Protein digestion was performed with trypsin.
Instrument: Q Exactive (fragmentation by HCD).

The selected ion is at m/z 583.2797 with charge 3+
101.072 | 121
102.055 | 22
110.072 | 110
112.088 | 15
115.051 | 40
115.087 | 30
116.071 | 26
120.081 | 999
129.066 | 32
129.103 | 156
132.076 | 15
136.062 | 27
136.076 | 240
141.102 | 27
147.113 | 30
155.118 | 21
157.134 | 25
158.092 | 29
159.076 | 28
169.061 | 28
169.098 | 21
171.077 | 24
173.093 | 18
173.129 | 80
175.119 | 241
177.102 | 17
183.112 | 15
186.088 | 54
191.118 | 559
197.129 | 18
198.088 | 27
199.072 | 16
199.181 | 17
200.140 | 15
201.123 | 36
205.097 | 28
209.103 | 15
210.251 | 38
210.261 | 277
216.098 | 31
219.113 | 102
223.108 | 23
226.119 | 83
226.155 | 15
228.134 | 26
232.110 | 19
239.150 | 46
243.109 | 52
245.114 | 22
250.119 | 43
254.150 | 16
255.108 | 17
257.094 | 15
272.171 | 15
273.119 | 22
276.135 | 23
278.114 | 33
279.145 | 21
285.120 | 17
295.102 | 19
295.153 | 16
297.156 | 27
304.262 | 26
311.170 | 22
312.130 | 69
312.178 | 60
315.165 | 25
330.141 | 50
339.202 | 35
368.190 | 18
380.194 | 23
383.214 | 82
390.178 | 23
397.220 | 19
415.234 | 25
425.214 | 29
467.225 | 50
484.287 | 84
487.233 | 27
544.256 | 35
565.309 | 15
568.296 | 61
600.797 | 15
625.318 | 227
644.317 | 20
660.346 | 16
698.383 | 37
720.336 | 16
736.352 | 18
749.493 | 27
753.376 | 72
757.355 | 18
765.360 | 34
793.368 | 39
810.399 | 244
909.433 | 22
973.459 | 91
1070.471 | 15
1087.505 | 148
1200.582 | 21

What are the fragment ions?
120.081 -> Imm-F, 191.118 -> a2, 810.399 -> y8, 175.119 -> y1, 136.076 -> Imm-Y, 625.318 -> y6, 1087.505 -> y10, 101.072 -> Imm-Q, 110.072 -> Imm-H, 219.113 -> b2, 973.459 -> y9, 383.214 -> y3, 173.129 -> int(SI-CO), 753.376 -> y7, 568.296 -> y5, 312.178 -> y2, 186.088 -> int(GQ), 243.109 -> int(GGQ), 330.141 -> int(GGQS), 250.119 -> int(NY-CO), 115.051 -> int(GG), 793.368 -> y8-NH3, 201.123 -> int(SI), 544.256 -> y10^2+, 765.360 -> y15^2+, 278.114 -> int(NY), 216.098 -> int(QS), 158.092 -> y1-NH3, 205.097 -> int(FG), 487.233 -> y9^2+, 198.088 -> int(QS-H2O), 297.156 -> int(SIN-H2O), 228.134 -> int(IN), 315.165 -> int(SIN), 276.135 -> b3, 390.178 -> int(FGGQ), 273.119 -> int(GQS), 1200.582 -> y11, 644.317 -> y12^2+, 736.352 -> y7-NH3, 255.108 -> int(GQS-H2O), 177.102 -> int(FG-CO), 295.153 -> y2-NH3, 112.088 -> Imm-R-NH3, 200.140 -> int(IN-CO), 1070.471 -> y10-NH3, 183.112 -> int(SI-H2O), 209.103 -> int(AH), 600.797 -> y11^2+

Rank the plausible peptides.
AFGGQSINYGQGGQAHR (secure)

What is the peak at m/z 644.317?
The ion y12^2+ accounts for m/z 644.317: the last 12 residues (SINYGQGGQAHR), charge 2+.